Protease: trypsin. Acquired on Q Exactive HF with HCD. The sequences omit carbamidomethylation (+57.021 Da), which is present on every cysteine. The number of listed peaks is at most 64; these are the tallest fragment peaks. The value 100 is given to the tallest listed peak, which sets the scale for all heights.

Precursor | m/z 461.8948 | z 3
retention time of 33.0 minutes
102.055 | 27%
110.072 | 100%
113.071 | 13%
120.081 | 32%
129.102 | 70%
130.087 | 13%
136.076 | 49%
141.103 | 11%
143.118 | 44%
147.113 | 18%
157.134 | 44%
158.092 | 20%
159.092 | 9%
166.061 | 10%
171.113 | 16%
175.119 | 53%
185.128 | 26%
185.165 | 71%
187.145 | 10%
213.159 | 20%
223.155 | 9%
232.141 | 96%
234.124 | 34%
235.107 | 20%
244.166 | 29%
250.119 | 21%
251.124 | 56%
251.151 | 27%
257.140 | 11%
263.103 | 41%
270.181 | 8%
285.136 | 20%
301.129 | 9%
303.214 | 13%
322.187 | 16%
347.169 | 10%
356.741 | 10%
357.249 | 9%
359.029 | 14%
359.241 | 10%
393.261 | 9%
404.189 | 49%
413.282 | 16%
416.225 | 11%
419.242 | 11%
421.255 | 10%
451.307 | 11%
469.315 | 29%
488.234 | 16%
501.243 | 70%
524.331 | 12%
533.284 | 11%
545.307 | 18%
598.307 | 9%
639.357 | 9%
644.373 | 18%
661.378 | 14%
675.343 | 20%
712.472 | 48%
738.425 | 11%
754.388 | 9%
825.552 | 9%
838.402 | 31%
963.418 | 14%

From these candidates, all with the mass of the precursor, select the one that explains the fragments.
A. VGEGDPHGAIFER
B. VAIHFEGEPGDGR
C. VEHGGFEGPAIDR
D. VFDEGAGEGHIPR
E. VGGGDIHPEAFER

B, that is, VAIHFEGEPGDGR.

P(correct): 0.99
Peak identities: 175.119 = y(1) +R | 232.141 = y(2) +G | 347.169 = y(3) +D | 404.189 = y(4) +G | 501.243 = y(5) +P | 251.124 = y(5)^2 | 963.418 = y(9) | 171.113 = b(2) +VA | 421.255 = b(4) +IH | 754.388 = b(7) +FEG | 158.092 = y(1)-17 | 143.118 = a(2) | 393.261 = a(4) | 322.187 = internal-AIH | 102.055 = immonium E | 110.072 = immonium H | 120.081 = immonium F